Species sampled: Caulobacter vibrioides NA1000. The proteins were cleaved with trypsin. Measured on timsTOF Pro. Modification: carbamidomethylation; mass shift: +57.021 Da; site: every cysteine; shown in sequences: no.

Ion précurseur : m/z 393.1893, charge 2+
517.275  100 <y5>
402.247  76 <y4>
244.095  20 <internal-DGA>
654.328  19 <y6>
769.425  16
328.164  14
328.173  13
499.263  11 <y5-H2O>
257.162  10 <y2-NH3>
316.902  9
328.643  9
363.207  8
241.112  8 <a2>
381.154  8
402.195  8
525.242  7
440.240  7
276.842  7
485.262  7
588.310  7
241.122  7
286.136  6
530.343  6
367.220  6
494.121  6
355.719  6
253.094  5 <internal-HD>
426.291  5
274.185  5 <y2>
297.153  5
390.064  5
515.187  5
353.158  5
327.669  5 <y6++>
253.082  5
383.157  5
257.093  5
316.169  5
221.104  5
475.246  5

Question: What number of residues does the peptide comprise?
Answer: It contains 7 residues.

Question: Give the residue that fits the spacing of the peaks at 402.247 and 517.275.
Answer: A gap of 115.028 fits aspartate (D), residue mass 115.027.

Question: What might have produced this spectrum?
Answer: MHDGAVR (99%)

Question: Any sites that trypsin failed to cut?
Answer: There are none.

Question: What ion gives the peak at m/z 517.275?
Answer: mz=517.275; ion=y5; description=the last 5 residues (DGAVR), charge 1+

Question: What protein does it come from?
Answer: Polyferredoxin protein fixG (fixG, A0A0H3C861), residues 396 to 402.

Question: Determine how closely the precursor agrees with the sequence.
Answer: The calculated value is m/z 393.1898, and the resulting error is -1.2 ppm.